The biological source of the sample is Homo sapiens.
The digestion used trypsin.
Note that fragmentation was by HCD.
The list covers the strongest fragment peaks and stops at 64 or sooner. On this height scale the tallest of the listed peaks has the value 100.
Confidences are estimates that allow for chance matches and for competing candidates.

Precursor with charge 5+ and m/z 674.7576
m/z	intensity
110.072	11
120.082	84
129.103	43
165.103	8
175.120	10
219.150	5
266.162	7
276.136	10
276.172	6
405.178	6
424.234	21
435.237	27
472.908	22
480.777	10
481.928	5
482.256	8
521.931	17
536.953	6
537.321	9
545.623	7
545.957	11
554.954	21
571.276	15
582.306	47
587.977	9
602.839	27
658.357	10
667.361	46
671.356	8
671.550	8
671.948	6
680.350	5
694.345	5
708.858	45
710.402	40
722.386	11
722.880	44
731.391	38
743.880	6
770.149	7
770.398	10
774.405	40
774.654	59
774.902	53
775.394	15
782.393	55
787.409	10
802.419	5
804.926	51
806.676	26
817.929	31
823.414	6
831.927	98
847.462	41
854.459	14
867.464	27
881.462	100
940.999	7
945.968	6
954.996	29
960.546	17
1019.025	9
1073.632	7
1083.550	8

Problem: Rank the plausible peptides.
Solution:
1. FKSSVYRRYNDFVVFQEMLLHKFPYR | almost certain

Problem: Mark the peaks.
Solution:
m/z 110.072: immonium H
m/z 120.082: immonium F
m/z 175.120: y1+
m/z 266.162: HK internal
m/z 276.136: FQ internal
m/z 276.172: b2+
m/z 405.178: FQE internal
m/z 424.234: y6++
m/z 435.237: y3+
m/z 472.908: b11+++
m/z 480.777: y7++
m/z 521.931: b12+++
m/z 536.953: y12+++
m/z 537.321: y8++
m/z 554.954: b13+++
m/z 582.306: y4+
m/z 587.977: b14+++
m/z 602.839: y9++
m/z 658.357: y10-H2O++
m/z 667.361: y10++
m/z 671.356: prec-NH3^5
m/z 671.550: prec-NH3^5 iso1
m/z 708.858: b11++
m/z 710.402: y5+
m/z 722.386: y11-H2O++
m/z 722.880: y11-NH3++
m/z 731.391: y11++
m/z 782.393: b12++
m/z 804.926: y12++
m/z 823.414: b13-NH3++
m/z 831.927: b13++
m/z 847.462: y6+
m/z 854.459: y13++
m/z 881.462: b14++
m/z 954.996: b15++
m/z 960.546: y7+
m/z 1019.025: b16++
m/z 1073.632: y8+
m/z 1083.550: b17++

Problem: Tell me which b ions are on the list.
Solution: b2, b11, b12, b13, b14, b15, b16 and b17.

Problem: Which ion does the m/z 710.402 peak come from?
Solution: The ion y5+ gives the peak at m/z 710.402; it corresponds to the last 5 residues (KFPYR), charge 1+.

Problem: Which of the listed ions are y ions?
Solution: y1, y3, y4, y5, y6, y7, y8, y9, y10, y11, y12 and y13.